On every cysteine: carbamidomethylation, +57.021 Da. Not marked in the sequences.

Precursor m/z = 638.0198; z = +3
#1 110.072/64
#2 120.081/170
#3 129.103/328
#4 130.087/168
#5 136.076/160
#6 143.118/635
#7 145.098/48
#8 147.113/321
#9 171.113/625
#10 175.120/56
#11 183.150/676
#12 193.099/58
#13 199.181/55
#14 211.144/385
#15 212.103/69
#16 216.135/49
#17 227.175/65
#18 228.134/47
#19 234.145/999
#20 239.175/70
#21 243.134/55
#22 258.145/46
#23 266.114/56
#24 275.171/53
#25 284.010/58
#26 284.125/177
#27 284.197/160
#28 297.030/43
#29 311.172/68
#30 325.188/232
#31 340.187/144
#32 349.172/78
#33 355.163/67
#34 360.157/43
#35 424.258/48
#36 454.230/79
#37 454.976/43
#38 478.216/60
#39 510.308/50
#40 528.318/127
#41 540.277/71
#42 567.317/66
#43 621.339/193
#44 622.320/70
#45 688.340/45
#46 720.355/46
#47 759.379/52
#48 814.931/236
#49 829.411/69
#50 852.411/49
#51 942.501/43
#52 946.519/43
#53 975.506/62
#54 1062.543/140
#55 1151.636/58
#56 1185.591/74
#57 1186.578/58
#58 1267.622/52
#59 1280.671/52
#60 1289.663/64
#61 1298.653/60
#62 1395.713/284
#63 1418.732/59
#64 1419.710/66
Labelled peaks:
| m/z | ion |
|---|---|
| 129.103 | y1-H2O+ |
| 130.087 | y1-NH3+ |
| 143.118 | a2+ |
| 147.113 | y1+ |
| 171.113 | b2+ |
| 183.150 | int IP-CO |
| 199.181 | int II-CO |
| 211.144 | int IP |
| 216.135 | y2-H2O+ |
| 227.175 | int II |
| 228.134 | int NL |
| 234.145 | y2+ |
| 243.134 | int LE |
| 284.197 | b3+ |
| 340.187 | int PLE |
| 349.172 | y3+ |
| 454.230 | int PLEN |
| 478.216 | y4+ |
| 567.317 | int PLENL |
| 814.931 | y14++ |
| 975.506 | y8+ |
| 1062.543 | y9+ |
| 1289.663 | y11+ |
Rank 1: GIIPLENLSIREVEDSK, high, 99%
Molecular formula: C83H142N22O29; Calculated mass: 1911.0313 Da; Intensity explained: 63%; Protein match: Cytohesin-1 (CYTH1, Q15438); Location: 303-319; Protein's organism: Homo sapiens; Order not fixed by the main ion series: G1-I2, P4-E6, N7-L8, I10-V13

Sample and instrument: Species of origin: Homo sapiens. The proteins had been digested by trypsin. The spectra were recorded with HCD fragmentation.